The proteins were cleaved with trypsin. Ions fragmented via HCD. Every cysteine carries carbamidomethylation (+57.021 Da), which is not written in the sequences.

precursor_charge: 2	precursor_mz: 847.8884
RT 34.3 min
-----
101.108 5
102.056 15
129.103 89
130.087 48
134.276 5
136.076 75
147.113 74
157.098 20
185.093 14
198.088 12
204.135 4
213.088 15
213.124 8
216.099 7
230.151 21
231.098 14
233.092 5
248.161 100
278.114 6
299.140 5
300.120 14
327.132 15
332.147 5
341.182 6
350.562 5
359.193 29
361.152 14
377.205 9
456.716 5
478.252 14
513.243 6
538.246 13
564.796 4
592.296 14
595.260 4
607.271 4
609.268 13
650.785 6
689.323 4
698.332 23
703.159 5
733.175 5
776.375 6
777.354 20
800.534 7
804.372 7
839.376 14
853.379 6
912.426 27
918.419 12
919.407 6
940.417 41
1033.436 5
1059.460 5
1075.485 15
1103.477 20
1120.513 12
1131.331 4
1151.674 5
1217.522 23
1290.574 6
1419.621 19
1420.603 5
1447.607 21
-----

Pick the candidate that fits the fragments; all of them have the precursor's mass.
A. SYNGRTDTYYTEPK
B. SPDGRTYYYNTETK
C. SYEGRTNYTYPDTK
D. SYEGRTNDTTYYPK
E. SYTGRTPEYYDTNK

B, which is SPDGRTYYYNTETK.

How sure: confident
Ion assignments: 147.113 y1; 248.161 y2; 377.205 y3; 478.252 y4; 592.296 y5; 918.419 y7; 698.332 y11^2; 804.372 y13^2; 185.093 b2; 300.120 b3; 513.243 b5; 777.354 b7; 940.417 b8; 1103.477 b9; 1217.522 b10; 609.268 b10^2; 1447.607 b12; 129.103 y1-H2O; 130.087 y1-NH3; 230.151 y2-H2O; 359.193 y3-H2O; 689.323 y11-H2O^2; 650.785 b11-H2O^2; 157.098 a2; 912.426 a8; 1075.485 a9; 1419.621 a12; 839.376 precursor-NH3^2; 198.088 int. NT-H2O; 213.088 int. PD; 216.099 int. NT; 231.098 int. TE; 278.114 int. YN; 299.140 int. YY-CO; 327.132 int. YY; 332.147 int. TET; 101.108 immonium K; 102.056 immonium E; 136.076 immonium Y